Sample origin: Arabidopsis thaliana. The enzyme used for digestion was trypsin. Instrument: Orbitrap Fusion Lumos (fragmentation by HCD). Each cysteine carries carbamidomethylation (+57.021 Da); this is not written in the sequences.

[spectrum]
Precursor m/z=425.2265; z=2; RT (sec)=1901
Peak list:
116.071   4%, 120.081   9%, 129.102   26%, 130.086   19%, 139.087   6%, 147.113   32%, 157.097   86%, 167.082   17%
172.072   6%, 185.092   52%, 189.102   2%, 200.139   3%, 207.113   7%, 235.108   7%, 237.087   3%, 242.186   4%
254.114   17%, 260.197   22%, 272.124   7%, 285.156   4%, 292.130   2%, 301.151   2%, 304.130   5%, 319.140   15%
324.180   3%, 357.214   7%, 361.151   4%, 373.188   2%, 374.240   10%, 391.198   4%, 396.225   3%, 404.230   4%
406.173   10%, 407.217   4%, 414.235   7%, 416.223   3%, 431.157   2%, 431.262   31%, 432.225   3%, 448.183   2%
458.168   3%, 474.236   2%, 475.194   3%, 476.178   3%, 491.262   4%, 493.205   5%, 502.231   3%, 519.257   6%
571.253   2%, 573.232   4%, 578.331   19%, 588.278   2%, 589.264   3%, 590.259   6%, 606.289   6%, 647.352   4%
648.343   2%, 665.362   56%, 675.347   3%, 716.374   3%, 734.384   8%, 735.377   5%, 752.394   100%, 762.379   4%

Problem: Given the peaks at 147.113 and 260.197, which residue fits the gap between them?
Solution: The interval measures 113.084 and matches leucine or isoleucine (L/I), residue mass 113.084.

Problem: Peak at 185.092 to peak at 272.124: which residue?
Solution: The interval measures 87.032 and matches serine (S), residue mass 87.032.

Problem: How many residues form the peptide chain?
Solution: Number of residues: 8.

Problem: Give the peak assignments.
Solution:
147.113 y1
260.197 y2
374.240 y3
431.262 y4
578.331 y5
665.362 y6
752.394 y7
185.092 b2
272.124 b3
590.259 b6
129.102 y1-H2O
130.086 y1-NH3
242.186 y2-H2O
357.214 y3-NH3
414.235 y4-NH3
647.352 y6-H2O
324.180 y6-H2O²⁺
734.384 y7-H2O
167.082 b2-H2O
254.114 b3-H2O
573.232 b6-NH3
157.097 a2
416.223 precursor-H2O²⁺
172.072 int(GN)
207.113 int(SF-CO)
235.108 int(SF)
285.156 int(GNL)
292.130 int(SFG)
319.140 int(FGN)
406.173 int(SFGN)
432.225 int(FGNL)
120.081 imm F

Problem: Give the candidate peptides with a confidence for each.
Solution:
- PSSFGNLK (prob. 0.99)

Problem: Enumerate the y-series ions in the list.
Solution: y1, y2, y3, y4, y5, y6 and y7.

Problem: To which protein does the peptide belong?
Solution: Probable leucine-rich repeat receptor-like protein kinase At1g35710 (At1g35710, Q9LP24), residues 383 to 390; number of other genes with the same peptide: 11.